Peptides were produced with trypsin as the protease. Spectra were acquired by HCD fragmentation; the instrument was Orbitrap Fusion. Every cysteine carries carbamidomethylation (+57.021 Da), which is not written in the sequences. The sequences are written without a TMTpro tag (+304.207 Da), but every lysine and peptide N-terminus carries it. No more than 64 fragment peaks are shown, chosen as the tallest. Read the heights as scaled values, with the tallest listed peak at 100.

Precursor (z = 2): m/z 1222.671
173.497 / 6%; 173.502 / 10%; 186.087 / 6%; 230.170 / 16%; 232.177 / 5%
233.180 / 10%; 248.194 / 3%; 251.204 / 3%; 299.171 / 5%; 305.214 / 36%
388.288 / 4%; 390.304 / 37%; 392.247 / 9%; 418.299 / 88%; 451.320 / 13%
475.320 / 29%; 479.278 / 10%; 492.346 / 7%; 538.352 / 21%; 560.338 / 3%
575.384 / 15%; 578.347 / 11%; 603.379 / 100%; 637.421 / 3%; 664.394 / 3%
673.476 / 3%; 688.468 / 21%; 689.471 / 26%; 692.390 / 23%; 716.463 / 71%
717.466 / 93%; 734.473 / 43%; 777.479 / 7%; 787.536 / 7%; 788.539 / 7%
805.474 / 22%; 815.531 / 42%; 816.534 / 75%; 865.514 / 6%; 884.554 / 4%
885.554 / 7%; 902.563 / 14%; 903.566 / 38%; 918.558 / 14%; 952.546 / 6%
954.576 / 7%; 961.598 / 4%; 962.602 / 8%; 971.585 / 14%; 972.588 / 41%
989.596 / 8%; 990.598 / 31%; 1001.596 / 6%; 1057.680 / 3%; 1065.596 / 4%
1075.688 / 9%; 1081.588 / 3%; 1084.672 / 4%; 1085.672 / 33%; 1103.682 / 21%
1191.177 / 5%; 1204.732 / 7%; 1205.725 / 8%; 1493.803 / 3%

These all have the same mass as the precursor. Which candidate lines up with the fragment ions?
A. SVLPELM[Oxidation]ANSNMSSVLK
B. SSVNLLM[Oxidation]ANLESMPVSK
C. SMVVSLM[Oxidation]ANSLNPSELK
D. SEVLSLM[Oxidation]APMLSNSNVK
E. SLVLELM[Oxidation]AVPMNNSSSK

Pick B, SSVNLLM[Oxidation]ANLESMPVSK. The number of matched b and y ions is 2 for A, 14 for B, 2 for C, 4 for D and 3 for E.

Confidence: almost certain
Matched peaks: y4-H2O 716.463 | y4 734.473 | intact tag 305.214 | b4 692.390 | b5 805.474 | y2 538.352 | b6 918.558 | y1 451.320 | b3 578.347 | b2 479.278 | b1 392.247 | a5 777.479 | b7-CH4SO 1001.596 | y5 865.514 | y6 952.546 | int(ANL) 299.171 | b7 1065.596 | a4 664.394 | y7 1081.588 | y3 637.421 | b3-H2O 560.338